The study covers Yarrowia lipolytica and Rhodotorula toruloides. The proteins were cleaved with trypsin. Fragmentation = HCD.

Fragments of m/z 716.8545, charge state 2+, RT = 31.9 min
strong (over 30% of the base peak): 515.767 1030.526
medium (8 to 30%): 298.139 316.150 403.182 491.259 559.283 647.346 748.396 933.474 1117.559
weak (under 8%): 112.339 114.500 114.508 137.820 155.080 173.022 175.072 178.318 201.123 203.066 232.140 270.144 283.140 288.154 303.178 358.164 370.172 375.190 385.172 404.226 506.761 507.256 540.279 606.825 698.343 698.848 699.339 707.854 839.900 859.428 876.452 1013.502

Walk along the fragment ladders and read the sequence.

Precursor m/z 716.8545 at 2+ works out to 1431.694 Da neutral mass.

y ladder as read from the C-terminus, with water plus a proton (19.018) as the base:
y2 232.140: +213.122 = a gap that may be G + R, or N + V (this step gives no order)
y3 303.178: +71.038 = A
y4 404.226: +101.048 = T
y5 491.259: +87.033 = S
y ion 647.346: +156.087 = a gap that may be R, or G + V (this step gives no order)
y ion 748.396: +101.050 = T
y ion 876.452: +128.056 = Q
y ion 933.474: +57.022 = G
y ion 1030.526: +97.052 = P
y ion 1117.559: +87.033 = S
Intact peptide (MH+) less the final y ion: 315.14 = an unassigned stretch

b ions read from the N-terminal end; the starting point is a proton (1.007):
b2 203.066: +202.059 = a gap that may be A + M, or D + S (this step gives no order)
b3 316.150: +113.084 = L/I
b4 403.182: +87.032 = S

From these steps alone: <202.059>LSPGQT<156.087>STA<213.122>. L = Leu or Ile.

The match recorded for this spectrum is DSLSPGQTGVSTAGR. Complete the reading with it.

The gap of 202.059 is DS, calculated 202.059.
The gap of 156.087 is GV, calculated 156.090.
The gap of 213.122 is GR, calculated 213.123.
Its calculated mass is 1431.695 Da, and the precursor gives 1431.694.

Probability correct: 99%
Peak identities:
internal PG 155.080
a(2) 175.072
internal SL 201.123
b(2) 203.066
y(2) 232.140
internal PGQ 283.140
a(3) 288.154
b(3)-H2O 298.139
y(3) 303.178
b(3) 316.150
internal SPGQ 370.172
a(4) 375.190
b(4)-H2O 385.172
b(4) 403.182
y(4) 404.226
y(5) 491.259
y(11)-H2O++ 506.761
y(11)-NH3++ 507.256
y(11)++ 515.767
internal PGQTGV 540.279
y(12)++ 559.283
y(13)-H2O++ 606.825
y(7) 647.346
parent-H2O++ 707.854
y(8) 748.396
y(9)-NH3 859.428
y(9) 876.452
y(10) 933.474
y(11)-NH3 1013.502
y(11) 1030.526
y(12) 1117.559